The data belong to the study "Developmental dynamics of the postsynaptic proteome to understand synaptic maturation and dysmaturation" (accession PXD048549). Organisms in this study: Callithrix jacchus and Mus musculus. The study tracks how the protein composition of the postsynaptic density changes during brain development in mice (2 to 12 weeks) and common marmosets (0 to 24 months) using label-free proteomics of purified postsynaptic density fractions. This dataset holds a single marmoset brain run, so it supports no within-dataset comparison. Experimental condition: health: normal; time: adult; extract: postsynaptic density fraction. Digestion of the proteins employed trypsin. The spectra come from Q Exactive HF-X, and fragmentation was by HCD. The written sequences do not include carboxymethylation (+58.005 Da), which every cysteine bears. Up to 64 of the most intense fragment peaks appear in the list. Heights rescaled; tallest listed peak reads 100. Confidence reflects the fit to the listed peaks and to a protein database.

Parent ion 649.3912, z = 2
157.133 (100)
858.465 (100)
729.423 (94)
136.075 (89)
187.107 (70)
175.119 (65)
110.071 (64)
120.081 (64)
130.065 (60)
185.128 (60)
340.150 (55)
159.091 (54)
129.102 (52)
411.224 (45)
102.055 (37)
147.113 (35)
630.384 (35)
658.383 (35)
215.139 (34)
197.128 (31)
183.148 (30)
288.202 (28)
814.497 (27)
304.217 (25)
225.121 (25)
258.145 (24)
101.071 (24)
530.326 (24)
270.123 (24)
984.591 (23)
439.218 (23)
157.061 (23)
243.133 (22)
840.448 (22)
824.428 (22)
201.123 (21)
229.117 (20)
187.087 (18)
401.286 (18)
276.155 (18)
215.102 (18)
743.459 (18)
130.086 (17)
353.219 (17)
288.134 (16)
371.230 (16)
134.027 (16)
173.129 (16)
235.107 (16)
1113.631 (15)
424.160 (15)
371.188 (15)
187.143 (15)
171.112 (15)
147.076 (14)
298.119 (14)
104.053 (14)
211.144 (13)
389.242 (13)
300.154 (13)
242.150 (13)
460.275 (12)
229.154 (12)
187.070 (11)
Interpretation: AIEGLALGLALEK
Confidence: 0.99
Precursor error: +2.0 ppm
Explained intensity: 27%
Bonds covered: 10 of 12
Protein: Voltage-dependent R-type calcium channel subunit alpha (CACNA1E, F7IHT7)
Residues: 832-844
Taxon: Callithrix jacchus
Neutral mass: 1296.768 Da
Residues the ladder does not order: A1-I2, G8-L9
Fragment ions: 102.06: immonium E; 129.10: y1-H2O; 130.09: y1-NH3; 147.11: y1; 157.13: a2; 185.13: b2; 242.15: int. GLA; 258.15: y2-H2O; 276.16: y2; 300.15: int. IEG; 371.19: b4; 371.23: y3-H2O; 389.24: y3; 460.28: y4; 630.38: y6; 743.46: y7; 814.50: y8; 984.59: y10; 1113.63: y11